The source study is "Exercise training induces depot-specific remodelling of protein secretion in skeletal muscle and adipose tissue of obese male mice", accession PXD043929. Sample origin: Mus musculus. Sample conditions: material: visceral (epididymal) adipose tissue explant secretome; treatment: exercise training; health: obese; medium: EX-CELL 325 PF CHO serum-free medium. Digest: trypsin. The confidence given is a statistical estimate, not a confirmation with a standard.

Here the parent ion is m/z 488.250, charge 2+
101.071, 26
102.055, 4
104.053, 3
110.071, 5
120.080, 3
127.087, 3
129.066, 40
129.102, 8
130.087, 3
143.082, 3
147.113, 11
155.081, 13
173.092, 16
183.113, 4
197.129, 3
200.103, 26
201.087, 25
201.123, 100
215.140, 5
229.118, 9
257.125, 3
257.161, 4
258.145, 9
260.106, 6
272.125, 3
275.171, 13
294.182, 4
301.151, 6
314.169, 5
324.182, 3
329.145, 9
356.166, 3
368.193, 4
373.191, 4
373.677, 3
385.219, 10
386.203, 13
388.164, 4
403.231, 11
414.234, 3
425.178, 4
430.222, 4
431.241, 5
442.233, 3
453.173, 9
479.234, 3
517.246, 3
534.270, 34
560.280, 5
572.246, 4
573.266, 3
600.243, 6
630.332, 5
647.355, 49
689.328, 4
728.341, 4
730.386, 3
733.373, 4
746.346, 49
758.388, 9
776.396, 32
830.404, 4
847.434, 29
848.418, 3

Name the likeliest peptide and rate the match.
GAAELMQQK
Reliability: very strong

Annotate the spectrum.
647.36  y5
129.07  b2
534.27  y4
776.40  y6
847.43  y7
101.07  a2
200.10  b3
201.09  int. AE
173.09  int. AE-CO
386.20  y3-NH3
275.17  y2
403.23  y3
147.11  y1
385.22  y3-H2O
329.15  b4
758.39  y6-H2O
258.15  y2-NH3
129.10  y1-H2O
260.11  int. MQ
301.15  a4
630.33  y5-NH3
314.17  int. AEL
257.16  y2-H2O
830.40  y7-NH3
102.06  immonium E
388.16  int. MQQ
373.19  int. LMQ
130.09  y1-NH3
143.08  int. AA
517.25  y4-NH3
414.23  a5
442.23  b5
257.13  int. QQ
324.18  y5^2
573.27  b6
272.13  int. AAE
104.05  immonium M

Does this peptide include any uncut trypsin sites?
No missed cleavages.